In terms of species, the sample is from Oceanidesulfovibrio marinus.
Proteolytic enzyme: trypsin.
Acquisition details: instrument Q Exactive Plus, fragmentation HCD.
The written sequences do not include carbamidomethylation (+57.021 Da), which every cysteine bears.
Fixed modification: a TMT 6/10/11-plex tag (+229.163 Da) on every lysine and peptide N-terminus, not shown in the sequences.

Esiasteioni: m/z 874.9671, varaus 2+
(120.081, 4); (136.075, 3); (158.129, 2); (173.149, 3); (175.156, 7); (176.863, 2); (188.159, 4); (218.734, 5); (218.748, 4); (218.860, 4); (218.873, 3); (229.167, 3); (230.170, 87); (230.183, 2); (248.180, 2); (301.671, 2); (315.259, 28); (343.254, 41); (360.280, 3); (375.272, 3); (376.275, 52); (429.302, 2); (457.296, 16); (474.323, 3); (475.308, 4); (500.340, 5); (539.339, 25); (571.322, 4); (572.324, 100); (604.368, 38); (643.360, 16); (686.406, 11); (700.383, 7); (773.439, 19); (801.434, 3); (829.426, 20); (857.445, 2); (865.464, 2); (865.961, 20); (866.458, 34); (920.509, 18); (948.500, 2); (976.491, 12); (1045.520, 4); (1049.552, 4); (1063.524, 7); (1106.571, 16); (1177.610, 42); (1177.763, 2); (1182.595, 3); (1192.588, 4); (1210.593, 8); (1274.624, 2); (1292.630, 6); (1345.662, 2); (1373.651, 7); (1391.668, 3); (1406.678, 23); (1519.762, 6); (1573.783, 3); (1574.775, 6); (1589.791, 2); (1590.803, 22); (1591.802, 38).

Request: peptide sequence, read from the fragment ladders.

Converting the precursor at m/z 874.9671 (2+) to neutral mass gives 1747.920 Da.

y series, C-terminal end first, starting from the mass of water plus a proton (19.018):
y1 376.275: +357.257 = K(+229.16)
y2 539.339: +163.064 = Y
y3 686.406: +147.067 = F
y4 773.439: +87.033 = S
y5 920.509: +147.070 = F
y6 1049.552: +129.043 = E
y7 1106.571: +57.019 = G
y8 1177.610: +71.039 = A
y9 1292.630: +115.020 = D
y10 1406.678: +114.048 = N
From the last y ion to the whole peptide (MH+): 342.25 = L/I with the terminal +229.16

b ladder, starting at 1.007 for a proton, read from the N-terminus:
b1 343.254: +342.247 = L/I with the terminal +229.16
b2 457.296: +114.042 = N
b3 572.324: +115.028 = D
b4 643.360: +71.036 = A
b5 700.383: +57.023 = G
b6 829.426: +129.043 = E
b7 976.491: +147.065 = F
b8 1063.524: +87.033 = S
b9 1210.593: +147.069 = F
b10 1373.651: +163.058 = Y
From the final b ion to the whole peptide (MH+ minus water): 357.27 = K(+229.16)

The matching peptide is INDAGEFSFYK; 1747.919 Da is its calculated mass. Telling L from I takes more than these masses.

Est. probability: 99%
Peak annotations:
  572.324 b3
  230.170 tag ion
  376.275 y1
  1177.610 y8
  343.254 b1
  866.458 precursor-17^2+
  315.259 a1
  539.339 y2
  1406.678 y10
  865.961 precursor-18^2+
  829.426 b6
  773.439 y4
  920.509 y5
  1106.571 y7
  643.360 b4
  457.296 b2
  976.491 b7
  686.406 y3
  1210.593 b9
  1373.651 b10
  1063.524 b8
  700.383 b5
  1292.630 y9
  1192.588 b9-18
  1045.520 b8-18
  120.081 immonium F
  1049.552 y6
  136.075 immonium Y
  801.434 a6
  1182.595 a9
  1274.624 y9-18
  948.500 a7
  1345.662 a10
  429.302 a2